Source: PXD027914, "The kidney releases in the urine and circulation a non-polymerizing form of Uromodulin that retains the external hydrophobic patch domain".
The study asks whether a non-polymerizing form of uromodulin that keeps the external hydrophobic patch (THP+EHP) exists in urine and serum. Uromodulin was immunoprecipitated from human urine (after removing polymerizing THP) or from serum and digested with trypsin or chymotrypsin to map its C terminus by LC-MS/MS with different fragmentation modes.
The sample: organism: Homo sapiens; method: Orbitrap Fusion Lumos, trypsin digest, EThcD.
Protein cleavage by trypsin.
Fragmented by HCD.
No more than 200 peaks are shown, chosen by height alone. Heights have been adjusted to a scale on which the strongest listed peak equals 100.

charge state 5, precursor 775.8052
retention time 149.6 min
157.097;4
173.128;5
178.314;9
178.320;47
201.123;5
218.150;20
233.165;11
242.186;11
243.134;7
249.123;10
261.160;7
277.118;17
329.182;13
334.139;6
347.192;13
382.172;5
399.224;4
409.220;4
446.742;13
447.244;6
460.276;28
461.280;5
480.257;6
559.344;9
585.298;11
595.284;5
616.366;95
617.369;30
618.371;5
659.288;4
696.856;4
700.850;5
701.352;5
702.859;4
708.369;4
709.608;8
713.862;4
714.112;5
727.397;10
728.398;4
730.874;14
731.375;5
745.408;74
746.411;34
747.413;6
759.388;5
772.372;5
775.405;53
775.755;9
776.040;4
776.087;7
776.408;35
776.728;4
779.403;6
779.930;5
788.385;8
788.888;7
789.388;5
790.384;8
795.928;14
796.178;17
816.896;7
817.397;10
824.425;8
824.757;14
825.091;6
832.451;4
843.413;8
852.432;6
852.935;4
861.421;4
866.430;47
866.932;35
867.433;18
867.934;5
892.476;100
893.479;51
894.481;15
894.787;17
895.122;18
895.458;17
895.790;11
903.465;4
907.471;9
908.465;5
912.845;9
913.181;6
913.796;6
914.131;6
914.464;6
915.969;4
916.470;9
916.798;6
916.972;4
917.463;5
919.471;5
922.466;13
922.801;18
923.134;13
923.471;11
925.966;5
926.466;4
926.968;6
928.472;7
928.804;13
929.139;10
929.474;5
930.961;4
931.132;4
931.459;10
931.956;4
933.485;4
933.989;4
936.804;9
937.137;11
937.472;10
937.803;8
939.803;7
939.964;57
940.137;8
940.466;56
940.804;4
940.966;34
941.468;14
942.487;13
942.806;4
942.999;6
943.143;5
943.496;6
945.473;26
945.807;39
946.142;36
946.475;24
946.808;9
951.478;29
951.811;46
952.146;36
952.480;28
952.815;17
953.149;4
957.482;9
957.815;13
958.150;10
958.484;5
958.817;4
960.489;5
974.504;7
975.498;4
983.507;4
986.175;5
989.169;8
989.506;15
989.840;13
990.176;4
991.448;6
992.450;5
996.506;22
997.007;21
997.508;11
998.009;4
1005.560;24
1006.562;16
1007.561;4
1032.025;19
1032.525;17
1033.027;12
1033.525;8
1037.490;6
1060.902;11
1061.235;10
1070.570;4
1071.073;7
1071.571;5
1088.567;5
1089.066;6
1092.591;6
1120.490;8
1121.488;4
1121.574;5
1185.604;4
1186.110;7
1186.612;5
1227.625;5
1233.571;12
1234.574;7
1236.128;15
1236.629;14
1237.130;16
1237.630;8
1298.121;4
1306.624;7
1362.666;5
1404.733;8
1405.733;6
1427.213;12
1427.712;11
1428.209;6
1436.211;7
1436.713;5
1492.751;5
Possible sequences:
1) LKNNDGSFDELKVDGVFIAIGHTPNTSLFEGVLEAK (confident, 99%)
Chemical formula: C174H272N44O56
Error: +2.8 ppm
Explained intensity: 60%
Backbone bonds with an ion: 25 of 35
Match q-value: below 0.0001
Peak assignments: 157.097 GV internal, 201.123 y2-NH3, 218.150 y2, 233.165 FI-CO internal, 242.186 b2, 243.134 EL internal, 249.123 FE-CO internal, 261.160 FI internal, 277.118 FE internal, 329.182 y3-H2O, 334.139 FEG internal, 347.192 y3, 399.224 EGVL internal, 409.220 IGHT internal, 446.742 y8(2+), 447.244 y8(2+) M+1, 460.276 y4, 461.280 y4 M+1, 559.344 y5, 585.298 b5, 616.366 y6, 617.369 y6 M+1, 618.371 y6 M+2, 727.397 y7-H2O, 728.398 y7-H2O M+1, 730.874 b13(2+), 731.375 b13(2+) M+1, 745.408 y7, 746.411 y7 M+1, 747.413 y7 M+2, 788.385 b14(2+), 788.888 b14(2+) M+1, 789.388 b14(2+) M+2, 816.896 b15(2+), 817.397 b15(2+) M+1, 824.425 b23(3+), 824.757 b23(3+) M+1, 825.091 b23(3+) M+2, 866.430 b16(2+), 866.932 b16(2+) M+1, 867.433 b16(2+) M+2, 867.934 b16(2+) M+3, 892.476 y8, 893.479 y8 M+1, 894.481 y8 M+2, 894.787 b25(3+), 895.122 b25(3+) M+1, 895.458 b25(3+) M+2, 895.790 b25(3+) M+3, 928.472 b26(3+), 928.804 b26(3+) M+1, 929.139 b26(3+) M+2, 929.474 b26(3+) M+3, 930.961 b17-H2O(2+), 931.459 b17-NH3(2+), 931.956 b17-NH3(2+) M+1, 933.485 y18-H2O(2+), 933.989 y18-H2O(2+) M+1, 939.964 b17(2+), 940.466 b17(2+) M+1, 940.966 b17(2+) M+2, 941.468 b17(2+) M+3, 942.487 y18(2+), 957.482 b27(3+), 957.815 b27(3+) M+1, 958.150 b27(3+) M+2, 958.484 b27(3+) M+3, 991.448 b9, 992.450 b9 M+1, 996.506 b18(2+), 997.007 b18(2+) M+1, 997.508 b18(2+) M+2, 998.009 b18(2+) M+3, 1005.560 y9, 1006.562 y9 M+1, 1007.561 y9 M+2, 1032.025 b19(2+), 1032.525 b19(2+) M+1, 1033.027 b19(2+) M+2, 1033.525 b19(2+) M+3, 1088.567 b20(2+), 1089.066 b20(2+) M+1, 1092.591 y10, 1120.490 b10, 1121.488 b10 M+1, 1185.604 b22(2+), 1186.110 b22(2+) M+1, 1186.612 b22(2+) M+2, 1227.625 b23-NH3(2+), 1233.571 b11, 1234.574 b11 M+1, 1236.128 b23(2+), 1236.629 b23(2+) M+1, 1237.130 b23(2+) M+2, 1237.630 b23(2+) M+3, 1404.733 y13, 1405.733 y13 M+1, 1427.213 b27-NH3(2+), 1427.712 b27-NH3(2+) M+1, 1428.209 b27-NH3(2+) M+2